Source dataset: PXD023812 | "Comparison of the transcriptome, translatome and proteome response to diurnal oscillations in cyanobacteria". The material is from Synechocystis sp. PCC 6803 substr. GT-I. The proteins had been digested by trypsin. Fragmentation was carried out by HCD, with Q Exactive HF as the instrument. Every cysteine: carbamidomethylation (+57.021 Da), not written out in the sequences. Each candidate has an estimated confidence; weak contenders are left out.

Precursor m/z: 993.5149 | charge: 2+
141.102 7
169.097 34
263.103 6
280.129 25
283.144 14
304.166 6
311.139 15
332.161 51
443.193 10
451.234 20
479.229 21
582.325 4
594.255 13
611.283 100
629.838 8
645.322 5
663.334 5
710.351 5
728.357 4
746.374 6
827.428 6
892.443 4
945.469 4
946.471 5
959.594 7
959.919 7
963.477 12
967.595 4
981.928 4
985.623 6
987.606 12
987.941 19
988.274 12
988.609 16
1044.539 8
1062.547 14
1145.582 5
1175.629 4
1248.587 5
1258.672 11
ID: YLGETVTQAVITVPAYFN
Confidence: 0.99
Modifications: none
Elemental formula: C93H140N20O28
Error: +0.3 ppm
Bonds covered: 9 of 17
Taxon: Synechocystis sp.
Specificity: one end was not made by the enzyme
Ions assigned: internal-PA-CO (141.102); internal-PA (169.097); y(2)-NH3 (263.103); y(2) (280.129); internal-YF-CO (283.144); internal-YF (311.139); internal-PAY (332.161); y(3) (443.193); internal-PAYF (479.229); y(5)-NH3 (594.255); y(5) (611.283); b(6)-H2O (645.322); b(6) (663.334); y(6) (710.351); b(7)-H2O (746.374); b(8) (892.443); b(9)-H2O (945.469); b(9)-H2O 13C (946.471); b(9) (963.477); b(10)-H2O (1044.539); b(10) (1062.547); b(11) (1175.629); b(12)-H2O (1258.672)